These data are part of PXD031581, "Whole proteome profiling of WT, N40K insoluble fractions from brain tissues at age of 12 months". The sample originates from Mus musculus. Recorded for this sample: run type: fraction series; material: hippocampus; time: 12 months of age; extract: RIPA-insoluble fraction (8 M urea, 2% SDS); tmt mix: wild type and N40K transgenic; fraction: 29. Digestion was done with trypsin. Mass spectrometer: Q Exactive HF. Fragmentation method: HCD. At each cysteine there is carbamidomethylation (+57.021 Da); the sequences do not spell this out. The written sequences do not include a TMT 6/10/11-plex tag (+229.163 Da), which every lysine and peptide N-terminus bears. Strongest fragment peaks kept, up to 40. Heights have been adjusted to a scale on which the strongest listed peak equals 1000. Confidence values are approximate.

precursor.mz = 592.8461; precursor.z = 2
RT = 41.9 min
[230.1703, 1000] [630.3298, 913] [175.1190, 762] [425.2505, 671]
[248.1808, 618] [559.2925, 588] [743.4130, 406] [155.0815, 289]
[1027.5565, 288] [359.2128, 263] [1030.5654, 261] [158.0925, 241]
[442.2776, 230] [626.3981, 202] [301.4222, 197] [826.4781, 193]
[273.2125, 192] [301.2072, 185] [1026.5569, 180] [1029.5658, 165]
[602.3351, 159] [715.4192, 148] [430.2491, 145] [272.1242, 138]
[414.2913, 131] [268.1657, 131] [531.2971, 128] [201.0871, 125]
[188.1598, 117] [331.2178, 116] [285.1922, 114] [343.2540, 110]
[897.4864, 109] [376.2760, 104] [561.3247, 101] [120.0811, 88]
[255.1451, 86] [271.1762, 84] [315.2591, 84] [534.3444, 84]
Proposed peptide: EAEALPGLR
Assignment confidence: firm
Elemental formula: C49[13C]4H90N13[15N]O16; Error: +1.1 ppm; Backbone bonds with an ion: 7 of 8; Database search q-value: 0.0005; Taxon: Mus musculus; Measured neutral mass: 1183.678 Da; Order not fixed by the main ion series: P6-G7
Matched peaks: [(155.0815, "internal-PG"), (158.0925, "y1-NH3"), (175.1190, "y1"), (201.0871, "internal-AE"), (230.1703, "cleaved tag"), (268.1657, "internal-LPG"), (271.1762, "y2-NH3"), (272.1242, "internal-AEA"), (331.2178, "a1"), (359.2128, "b1"), (425.2505, "y4-NH3"), (430.2491, "b2"), (442.2776, "y4"), (531.2971, "a3"), (559.2925, "b3"), (602.3351, "a4"), (626.3981, "y6"), (630.3298, "b4"), (715.4192, "a5"), (743.4130, "b5"), (826.4781, "y8"), (897.4864, "b7")]